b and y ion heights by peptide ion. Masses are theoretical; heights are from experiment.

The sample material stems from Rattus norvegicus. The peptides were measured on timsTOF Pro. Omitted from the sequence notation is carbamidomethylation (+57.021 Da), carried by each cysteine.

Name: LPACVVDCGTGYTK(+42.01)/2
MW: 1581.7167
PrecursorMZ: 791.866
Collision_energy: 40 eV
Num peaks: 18
290.171 100 y2
442.212 35 b4
453.234 62 y3
510.256 29 y4
541.280 20 b5
611.304 16 y5
640.349 49 b6
668.325 29 y6
755.376 38 b7
828.356 21 y7
915.406 18 b8
943.383 8 y8
972.428 21 b9
1042.451 11 y9
1073.475 20 b10
1130.497 25 b11
1293.560 30 b12
1394.608 16 b13

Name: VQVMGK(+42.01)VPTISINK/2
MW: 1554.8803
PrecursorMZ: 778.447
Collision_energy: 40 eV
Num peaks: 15
228.134 100 b2
261.156 46 y2
327.203 21 b3
374.240 38 y3
461.272 28 y4
574.356 45 y5
675.404 33 y6
685.370 20 b6
772.456 68 y7
784.439 40 b7
871.525 37 y8
1041.630 58 y9
1098.652 33 y10
1229.692 26 y11
1328.761 32 y12

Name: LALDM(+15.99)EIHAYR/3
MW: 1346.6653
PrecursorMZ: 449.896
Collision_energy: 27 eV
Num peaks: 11
338.182 32 y2
409.219 42 y3
468.224 32 y7²⁺
525.737 100 y8²⁺
546.278 100 y4
582.279 95 y9²⁺
617.798 40 y10²⁺
659.362 38 y5
788.405 27 y6
935.440 11 y7
1050.467 44 y8

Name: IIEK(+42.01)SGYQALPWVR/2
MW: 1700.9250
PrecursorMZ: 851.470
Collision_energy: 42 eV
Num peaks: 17
274.187 56 y2
356.218 29 b3
460.267 35 y3
526.324 37 b4
557.319 100 y4
613.356 35 b5
670.377 42 b6
670.404 39 y5
741.441 30 y6
833.440 25 b7
869.499 47 y7
961.499 27 b8
1032.536 22 b9
1032.562 10 y8
1089.584 26 y9
1145.620 24 b10
1176.616 33 y10